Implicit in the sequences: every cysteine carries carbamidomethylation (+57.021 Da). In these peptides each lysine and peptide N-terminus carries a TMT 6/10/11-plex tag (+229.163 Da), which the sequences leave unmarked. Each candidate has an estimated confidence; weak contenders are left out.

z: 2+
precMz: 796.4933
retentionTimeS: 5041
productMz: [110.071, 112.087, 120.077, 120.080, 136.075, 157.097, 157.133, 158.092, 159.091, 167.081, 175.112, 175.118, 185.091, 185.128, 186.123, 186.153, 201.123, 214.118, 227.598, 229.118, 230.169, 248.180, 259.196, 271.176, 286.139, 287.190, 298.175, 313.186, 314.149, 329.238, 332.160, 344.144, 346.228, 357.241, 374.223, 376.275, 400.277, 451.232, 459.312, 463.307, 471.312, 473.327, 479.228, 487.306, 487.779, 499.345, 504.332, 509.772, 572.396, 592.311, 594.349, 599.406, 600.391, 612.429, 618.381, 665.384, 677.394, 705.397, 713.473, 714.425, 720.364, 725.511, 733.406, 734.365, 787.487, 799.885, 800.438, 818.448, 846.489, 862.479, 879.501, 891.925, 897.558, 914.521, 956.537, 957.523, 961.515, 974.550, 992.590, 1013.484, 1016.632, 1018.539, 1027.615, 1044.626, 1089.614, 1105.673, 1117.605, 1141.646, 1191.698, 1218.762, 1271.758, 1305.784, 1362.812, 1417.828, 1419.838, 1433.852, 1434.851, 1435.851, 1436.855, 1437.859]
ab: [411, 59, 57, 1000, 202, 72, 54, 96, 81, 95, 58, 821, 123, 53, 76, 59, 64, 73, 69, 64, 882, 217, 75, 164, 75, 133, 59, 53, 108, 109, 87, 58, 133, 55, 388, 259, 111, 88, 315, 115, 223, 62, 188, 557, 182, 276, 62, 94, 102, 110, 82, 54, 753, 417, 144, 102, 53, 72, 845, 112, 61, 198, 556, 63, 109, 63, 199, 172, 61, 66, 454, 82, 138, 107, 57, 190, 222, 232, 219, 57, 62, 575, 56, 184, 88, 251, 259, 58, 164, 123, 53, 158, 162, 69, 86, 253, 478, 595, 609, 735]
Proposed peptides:
* GSIILPSFFILR (prob. 99%)
Mods: only the fixed ones
Molecular formula: C75[13C]4H127N16[15N]O17
Cleavages seen: 9 of 11
Peaks accounted for:
112.087 imm R-NH3
120.080 imm F
158.092 y1-NH3
175.118 y1
230.169 whole tag
259.196 a1
271.176 y2-NH3
287.190 b1
298.175 internal-LPS
314.149 internal-PSF-H2O
332.160 internal-PSF
346.228 a2
374.223 b2
459.312 a3
479.228 internal-PSFF
487.306 b3
572.396 a4
592.311 internal-PSFFI
600.391 b4
705.397 internal-PSFFIL
713.473 b5
787.487 precursor-H2O²⁺
862.479 y7-NH3
879.501 y7
897.558 b7
992.590 y8
1016.632 a8
1044.626 b8
1105.673 y9
1191.698 b9
1218.762 y10
1305.784 y11

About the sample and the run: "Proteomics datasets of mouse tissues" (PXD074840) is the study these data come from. The sample analysed here came from Mus musculus. Sample details: strain: C57BL/6N; sex: male and female mixed in TMT set. For digestion, trypsin was used. Fragmentation was carried out by HCD, with Orbitrap Exploris 240 as the instrument.